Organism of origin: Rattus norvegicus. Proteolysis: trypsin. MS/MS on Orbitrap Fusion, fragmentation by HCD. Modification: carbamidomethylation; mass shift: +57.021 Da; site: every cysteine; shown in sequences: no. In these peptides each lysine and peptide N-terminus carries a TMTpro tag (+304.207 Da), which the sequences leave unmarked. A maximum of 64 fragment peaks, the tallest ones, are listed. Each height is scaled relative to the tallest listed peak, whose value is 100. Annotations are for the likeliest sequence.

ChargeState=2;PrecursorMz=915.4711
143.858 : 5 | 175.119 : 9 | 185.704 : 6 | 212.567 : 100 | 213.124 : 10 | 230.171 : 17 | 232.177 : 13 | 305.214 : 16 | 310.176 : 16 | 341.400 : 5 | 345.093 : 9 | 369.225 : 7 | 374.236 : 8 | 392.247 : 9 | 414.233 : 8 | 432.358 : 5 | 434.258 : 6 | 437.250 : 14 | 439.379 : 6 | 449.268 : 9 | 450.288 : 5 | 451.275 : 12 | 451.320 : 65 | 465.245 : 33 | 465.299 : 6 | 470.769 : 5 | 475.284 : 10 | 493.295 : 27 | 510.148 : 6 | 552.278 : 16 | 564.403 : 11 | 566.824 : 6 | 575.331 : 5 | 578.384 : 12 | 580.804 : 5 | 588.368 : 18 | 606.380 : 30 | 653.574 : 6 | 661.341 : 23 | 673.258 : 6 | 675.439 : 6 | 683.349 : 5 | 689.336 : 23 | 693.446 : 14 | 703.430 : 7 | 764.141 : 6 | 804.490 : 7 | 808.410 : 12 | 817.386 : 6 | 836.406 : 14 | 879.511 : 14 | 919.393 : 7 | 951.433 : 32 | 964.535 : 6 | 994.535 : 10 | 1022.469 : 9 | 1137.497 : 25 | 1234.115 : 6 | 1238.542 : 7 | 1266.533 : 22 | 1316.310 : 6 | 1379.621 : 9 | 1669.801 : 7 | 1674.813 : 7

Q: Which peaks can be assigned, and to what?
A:
mz,ion
305.21,cleaved tag
437.25,a1
451.32,y1
465.25,b1
552.28,b2
564.40,y2
661.34,a3
675.44,y3-H2O
683.35,y9^2+
689.34,b3
693.45,y3
808.41,a4
836.41,b4
879.51,y5
951.43,b5
994.54,y6
1022.47,b6
1137.50,b7
1238.54,a8
1266.53,b8
1379.62,b9

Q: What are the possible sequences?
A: CSHFDADEIK (prob. 99%)